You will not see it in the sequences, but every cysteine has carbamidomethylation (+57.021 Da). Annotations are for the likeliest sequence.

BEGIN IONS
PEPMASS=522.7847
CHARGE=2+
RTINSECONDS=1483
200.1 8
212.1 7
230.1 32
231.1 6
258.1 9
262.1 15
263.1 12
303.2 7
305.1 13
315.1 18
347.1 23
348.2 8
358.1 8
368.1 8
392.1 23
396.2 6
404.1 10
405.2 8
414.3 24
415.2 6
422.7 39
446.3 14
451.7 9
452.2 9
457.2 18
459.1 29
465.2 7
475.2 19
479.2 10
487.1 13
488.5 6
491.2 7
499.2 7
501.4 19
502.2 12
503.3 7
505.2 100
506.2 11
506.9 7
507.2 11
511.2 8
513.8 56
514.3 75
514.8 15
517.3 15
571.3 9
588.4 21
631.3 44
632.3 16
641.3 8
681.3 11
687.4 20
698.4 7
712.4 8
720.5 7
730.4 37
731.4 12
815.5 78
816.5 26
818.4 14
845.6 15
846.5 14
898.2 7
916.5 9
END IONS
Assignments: y8+ 815.5 | p-H2O++ 514.3 | b2+ 230.1 | y8+ isotope 816.5 | y6+ 588.4 | y7+ 687.4 | y5+ 475.2 | b4+ 457.2 | y3-H2O+ 315.1 | y4+ 404.1 | y6-NH3+ 571.3 | b7+ 712.4 | y2-H2O+ 200.1 | b6+ 641.3 | b3+ 358.1 | b2-H2O+ 212.1
Proposed peptide: TQQVLAADAK [very strong]
Modifications: none; Elemental formula: C44H77N13O16; Theoretical neutral mass: 1043.5611 Da; Protein: PKZILLA-2 giant polyketide synthase (PKZILLA-2, A0AB34JL72); Protein positions: 11088-11097; Organism: Prymnesium parvum; Precursor neutral mass: 1043.555 Da

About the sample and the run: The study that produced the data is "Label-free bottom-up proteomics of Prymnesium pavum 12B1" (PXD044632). Derived from Prymnesium parvum. Proteins were cut into peptides with trypsin. Measured on Orbitrap Fusion (CID). MS2 resolution: low (0.5 m/z tolerance).